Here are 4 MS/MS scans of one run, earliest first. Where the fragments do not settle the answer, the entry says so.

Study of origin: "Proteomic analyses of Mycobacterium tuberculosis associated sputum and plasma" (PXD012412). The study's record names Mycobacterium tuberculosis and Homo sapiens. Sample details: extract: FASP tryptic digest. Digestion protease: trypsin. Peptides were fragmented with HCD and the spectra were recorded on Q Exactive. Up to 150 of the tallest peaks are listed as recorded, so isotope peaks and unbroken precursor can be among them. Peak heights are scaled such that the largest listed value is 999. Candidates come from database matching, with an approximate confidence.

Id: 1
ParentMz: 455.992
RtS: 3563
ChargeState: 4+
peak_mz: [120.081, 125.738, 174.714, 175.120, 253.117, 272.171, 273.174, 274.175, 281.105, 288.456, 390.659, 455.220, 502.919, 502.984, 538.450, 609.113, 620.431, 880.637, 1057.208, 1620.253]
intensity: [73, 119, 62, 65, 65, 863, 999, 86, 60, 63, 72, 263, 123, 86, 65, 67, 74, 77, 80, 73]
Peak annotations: y1 = 175.120; y2 = 272.171
Sequence: MILKGC[Carbamidomethyl]LLYPLC[Carbamidomethyl]SPR
Conf.: uncertain
Lower-ranked matches: nothing close
Precursor neutral mass: 1819.939 Da

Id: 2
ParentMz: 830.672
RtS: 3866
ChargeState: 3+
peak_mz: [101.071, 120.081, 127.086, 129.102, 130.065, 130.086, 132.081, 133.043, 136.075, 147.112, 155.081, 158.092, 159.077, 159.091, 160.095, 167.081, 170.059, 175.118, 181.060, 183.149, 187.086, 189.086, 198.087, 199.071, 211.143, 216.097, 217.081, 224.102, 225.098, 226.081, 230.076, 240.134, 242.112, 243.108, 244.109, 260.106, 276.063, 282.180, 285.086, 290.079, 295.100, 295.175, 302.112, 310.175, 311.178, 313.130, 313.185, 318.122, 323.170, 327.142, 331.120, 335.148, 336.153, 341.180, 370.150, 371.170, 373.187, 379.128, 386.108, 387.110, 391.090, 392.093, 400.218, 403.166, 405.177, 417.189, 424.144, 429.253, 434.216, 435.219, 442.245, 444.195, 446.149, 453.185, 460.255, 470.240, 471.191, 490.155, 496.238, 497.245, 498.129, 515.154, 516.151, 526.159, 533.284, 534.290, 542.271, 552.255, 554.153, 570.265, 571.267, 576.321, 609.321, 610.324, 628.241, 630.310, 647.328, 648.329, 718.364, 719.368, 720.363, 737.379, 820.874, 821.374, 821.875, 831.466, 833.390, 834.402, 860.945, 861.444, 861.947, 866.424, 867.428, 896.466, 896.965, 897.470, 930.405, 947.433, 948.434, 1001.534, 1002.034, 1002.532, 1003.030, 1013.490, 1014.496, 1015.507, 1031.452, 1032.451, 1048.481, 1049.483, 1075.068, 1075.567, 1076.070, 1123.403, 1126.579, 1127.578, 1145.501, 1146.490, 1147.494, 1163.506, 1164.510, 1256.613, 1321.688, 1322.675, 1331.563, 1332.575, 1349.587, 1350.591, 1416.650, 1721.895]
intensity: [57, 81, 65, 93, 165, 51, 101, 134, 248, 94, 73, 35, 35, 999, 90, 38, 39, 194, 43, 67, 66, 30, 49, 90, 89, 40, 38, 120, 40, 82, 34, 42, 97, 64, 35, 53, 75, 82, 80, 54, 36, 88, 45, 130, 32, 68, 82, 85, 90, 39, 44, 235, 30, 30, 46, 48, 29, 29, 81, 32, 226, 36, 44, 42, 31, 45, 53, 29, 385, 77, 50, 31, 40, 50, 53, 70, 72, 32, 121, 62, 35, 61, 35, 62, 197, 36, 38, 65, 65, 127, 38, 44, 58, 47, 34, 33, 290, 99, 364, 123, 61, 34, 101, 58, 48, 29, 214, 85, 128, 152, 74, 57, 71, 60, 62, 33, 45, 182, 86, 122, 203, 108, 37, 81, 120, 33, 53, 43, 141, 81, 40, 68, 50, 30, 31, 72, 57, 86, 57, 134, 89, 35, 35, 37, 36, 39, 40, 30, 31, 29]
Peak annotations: y1 = 175.118; y2 = 335.148; y3 = 434.216; y4 = 533.284; y5 = 647.328; y6 = 718.364; y7 = 833.390; y8 = 947.433; y9 = 1048.481; y10 = 1163.506; y11 = 1349.587; y1-17 = 158.092; y2-17 = 318.122; y3-17 = 417.189; y8-17 = 930.405; y9-17 = 1031.452; y10-18 = 1145.501; y10-17 = 1146.490; b3-18 = 313.130; b4-18 = 370.150; b6-18 = 570.265; b10-18 = 1123.403; internal-GT = 159.077; internal-DT-28 = 189.086; internal-TN-18 = 198.087; internal-DT-18 = 199.071; internal-TN = 216.097; internal-DT = 217.081; internal-ND = 230.076; internal-WG = 244.109; internal-VC[Carbamidomethyl] = 260.106; internal-C[Carbamidomethyl]D = 276.063; internal-WD = 302.112; internal-NVV = 313.185; internal-C[Carbamidomethyl]DD = 391.090; internal-DTND = 446.149; internal-VC[Carbamidomethyl]DD = 490.155; internal-C[Carbamidomethyl]DDY = 554.153; imm(C(cam)) = 133.043; imm(Y) = 136.075; imm(W) = 159.091; imm(W) iso1 = 160.095; y2 iso1 = 336.153; internal-C[Carbamidomethyl]DD iso1 = 392.093; y3 iso1 = 435.219; y4 iso1 = 534.290; b6-18 iso1 = 571.267; y5 iso1 = 648.329; y6 iso1 = 719.368; y8 iso1 = 948.434; y9-17 iso1 = 1032.451; y9 iso1 = 1049.483; y10-17 iso1 = 1147.494; y10 iso1 = 1164.510; y11 iso1 = 1350.591
Sequence: GSWGTVC[Carbamidomethyl]DDYWDTNDANVVC[Carbamidomethyl]R
Conf.: secure
Lower-ranked matches: nothing close
Calculated mass: 2489.0012 Da
Precursor neutral mass: 2488.994 Da
Order taken from the database: G1-Y10
Probably mixed in: QNC[Carbamidomethyl]ELFEQLGEYK, 2+, precursor 829.38. Ions: y1 = 147.112; b2 = 243.108; y2 = 310.175; y4 = 496.238; y5 = 609.321; y6 = 737.379; y7 = 866.424; y8 = 1013.490; y9 = 1126.579

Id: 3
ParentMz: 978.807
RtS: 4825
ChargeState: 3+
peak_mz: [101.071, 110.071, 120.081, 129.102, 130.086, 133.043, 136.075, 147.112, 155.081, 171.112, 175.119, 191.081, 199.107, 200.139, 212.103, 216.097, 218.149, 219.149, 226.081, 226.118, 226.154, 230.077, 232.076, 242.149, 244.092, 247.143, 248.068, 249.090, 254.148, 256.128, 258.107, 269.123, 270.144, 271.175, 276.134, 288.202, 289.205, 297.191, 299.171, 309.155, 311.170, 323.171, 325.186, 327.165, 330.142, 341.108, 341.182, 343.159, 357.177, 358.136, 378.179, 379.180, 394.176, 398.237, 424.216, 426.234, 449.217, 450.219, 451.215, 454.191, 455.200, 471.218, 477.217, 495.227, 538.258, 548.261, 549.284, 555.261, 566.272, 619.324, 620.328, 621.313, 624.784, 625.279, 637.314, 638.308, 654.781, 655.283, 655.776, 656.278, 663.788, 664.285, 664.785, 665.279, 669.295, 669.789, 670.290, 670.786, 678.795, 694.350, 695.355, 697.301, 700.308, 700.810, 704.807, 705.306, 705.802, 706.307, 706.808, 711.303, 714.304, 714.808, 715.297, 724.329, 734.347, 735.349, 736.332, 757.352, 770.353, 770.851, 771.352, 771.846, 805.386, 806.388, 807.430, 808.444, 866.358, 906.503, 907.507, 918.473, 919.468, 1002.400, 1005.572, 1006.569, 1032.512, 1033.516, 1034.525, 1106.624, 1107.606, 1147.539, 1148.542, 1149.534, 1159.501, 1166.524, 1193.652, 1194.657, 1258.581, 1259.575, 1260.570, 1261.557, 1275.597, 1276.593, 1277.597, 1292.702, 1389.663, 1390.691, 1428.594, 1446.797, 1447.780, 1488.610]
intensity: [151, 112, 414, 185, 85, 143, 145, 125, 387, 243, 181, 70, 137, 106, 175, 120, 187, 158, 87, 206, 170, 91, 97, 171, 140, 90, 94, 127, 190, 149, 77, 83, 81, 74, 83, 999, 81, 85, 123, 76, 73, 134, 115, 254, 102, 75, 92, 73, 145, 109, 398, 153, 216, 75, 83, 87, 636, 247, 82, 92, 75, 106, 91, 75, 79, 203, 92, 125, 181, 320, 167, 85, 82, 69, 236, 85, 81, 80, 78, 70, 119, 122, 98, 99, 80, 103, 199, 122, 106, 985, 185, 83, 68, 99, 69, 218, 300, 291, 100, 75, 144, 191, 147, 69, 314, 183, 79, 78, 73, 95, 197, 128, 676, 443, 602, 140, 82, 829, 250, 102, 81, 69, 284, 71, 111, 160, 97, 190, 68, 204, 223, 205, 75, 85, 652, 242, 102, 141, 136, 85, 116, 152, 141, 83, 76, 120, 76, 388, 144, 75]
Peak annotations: y1 = 175.119; y2 = 288.202; y6 = 694.350; y7 = 807.430; y8 = 906.503; y9 = 1005.572; y10 = 1106.624; y11 = 1193.652; y12 = 1292.702; y14 = 1446.797; b2 = 247.143; b3 = 394.176; b4 = 495.227; b7 = 724.329; b10 = 1159.501; b13 = 1488.610; y2-17 = 271.175; y5-18 = 619.324; b4-18 = 477.217; b8-18 = 866.358; a2 = 219.149; internal-LGA = 242.149; internal-PGV = 254.148; internal-NPG = 269.123; internal-SQN = 330.142; internal-PGVS = 341.182; imm(Q) = 101.071; imm(F) = 120.081; imm(C(cam)) = 133.043; imm(Y) = 136.075; y2 iso1 = 289.205; y5-18 iso1 = 620.328; y6 iso1 = 695.355; y8 iso1 = 907.507; y9 iso1 = 1006.569; y11 iso1 = 1194.657
Sequence: FVM[Oxidation]TAASC[Carbamidomethyl]FQSQNPGVSTVVLGAYDLR
Conf.: secure
Lower-ranked matches: nothing close
Calculated mass: 2933.4052 Da
Precursor neutral mass: 2933.399 Da
Order taken from the database: F1-V2, A5-S7, C8-Q10, S11-N13, P14-G15, G22-D25

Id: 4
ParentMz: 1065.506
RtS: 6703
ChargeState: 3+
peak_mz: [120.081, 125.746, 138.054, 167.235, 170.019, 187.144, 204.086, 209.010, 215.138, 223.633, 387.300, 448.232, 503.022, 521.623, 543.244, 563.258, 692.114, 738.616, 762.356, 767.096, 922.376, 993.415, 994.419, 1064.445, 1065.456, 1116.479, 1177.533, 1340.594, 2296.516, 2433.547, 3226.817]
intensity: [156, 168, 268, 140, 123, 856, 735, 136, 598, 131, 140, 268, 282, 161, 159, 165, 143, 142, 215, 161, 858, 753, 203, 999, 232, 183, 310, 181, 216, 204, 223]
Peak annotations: y3 = 448.232; y4 = 563.258; y6 = 762.356; y7 = 922.376; y8 = 993.415; y10 = 1177.533; y11 = 1340.594; b2 = 215.138; a2 = 187.144; imm(F) = 120.081; y8 iso1 = 994.419
Sequence: TLLGPAFAEC[Carbamidomethyl]HALVDSTAYLAAC[Carbamidomethyl]AQDLC[Carbamidomethyl]R
Conf.: probable
Lower-ranked matches: nothing close
Calculated mass: 3193.4995 Da
Precursor neutral mass: 3193.496 Da
Order taken from the database: T1-L2, L3-A18, L20-A21, A24-Q25, L27-R29